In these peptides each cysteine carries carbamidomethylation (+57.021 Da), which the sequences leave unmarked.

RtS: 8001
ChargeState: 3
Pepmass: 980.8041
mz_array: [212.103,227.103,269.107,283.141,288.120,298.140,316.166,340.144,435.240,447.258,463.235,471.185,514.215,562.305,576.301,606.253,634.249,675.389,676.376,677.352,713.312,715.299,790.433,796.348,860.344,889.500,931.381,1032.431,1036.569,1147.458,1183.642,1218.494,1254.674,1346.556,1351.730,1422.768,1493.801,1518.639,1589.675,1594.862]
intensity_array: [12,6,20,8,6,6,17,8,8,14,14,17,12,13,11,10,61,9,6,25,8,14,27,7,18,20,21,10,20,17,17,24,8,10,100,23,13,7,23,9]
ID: HMAMYPEATDAQTAAPAFFVLTETAQK 99%
Modifications: none; Precursor error: +2.4 ppm; Bonds covered: 21 of 26; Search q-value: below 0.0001; Species: Leishmania tarentolae; Precursor neutral mass: 2939.390 Da; Order not shown by the fragments: H1-M2, P6-E7, T24-K27
Fragment ions: y12 1351.730; b5 634.249; y7 790.433; y6 677.352; b11 1218.494; y13 1422.768; b15 1589.675; b8 931.381; y9 1036.569; b2 269.107; y8 889.500; b7 860.344; b4 471.185; y10 1183.642; b10 1147.458; int PAF 316.166; int PAFF 463.235; y4 447.258; b13-H2O^2+ 715.299; int PAFFV 562.305; y14 1493.801; int PEATD 514.215; y5 576.301; b12 1346.556; a5 606.253; b9 1032.431; y15 1594.862; int PAFFVL 675.389; y11 1254.674; b3 340.144; b14 1518.639; int ATD 288.120; int PEA 298.140; int PE 227.103

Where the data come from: Organisms in this study: Leishmania tarentolae and Trypanosoma cruzi cruzi. Cryo-EM study of mitoribosomes purified from the kinetoplastid parasites Leishmania tarentolae and Trypanosoma cruzi. Proteomics of the purified mitoribosome samples identifies their protein composition. The two species are analysed separately, without a treatment comparison. Proteolysis was carried out with trypsin. Analysis was carried out on Q Exactive.